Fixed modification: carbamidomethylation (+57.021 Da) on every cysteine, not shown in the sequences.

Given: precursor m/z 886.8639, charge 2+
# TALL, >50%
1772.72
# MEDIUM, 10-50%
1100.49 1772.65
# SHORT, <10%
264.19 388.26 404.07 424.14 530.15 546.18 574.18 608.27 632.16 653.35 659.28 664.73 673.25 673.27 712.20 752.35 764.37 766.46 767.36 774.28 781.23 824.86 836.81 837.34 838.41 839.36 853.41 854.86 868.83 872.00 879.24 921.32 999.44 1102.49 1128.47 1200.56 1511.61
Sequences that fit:
#1 CY(+79.97)GIVTM(+15.99)SSSTEVSR: 0.90
PTMs: phosphorylation on Y2 and oxidation on M7 | Calculated mass: 1771.7158 Da | Matched intensity: 58% | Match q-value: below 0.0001 | Precursor neutral mass: 1771.713 Da
Labelled peaks: y9 at 999.44; y10 at 1100.49; b2 at 404.07; b4 at 574.18; b5 at 673.25; b6 at 774.28; b7 at 921.32; a4 at 546.18; precursor-CH4SO 2+ at 854.86; precursor at 1772.72

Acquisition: Taxon: Homo sapiens. Sample conditions: strain: HEK293T; material: cell lysate; extract: TiO2 phosphopeptide enrichment. The protease used was trypsin.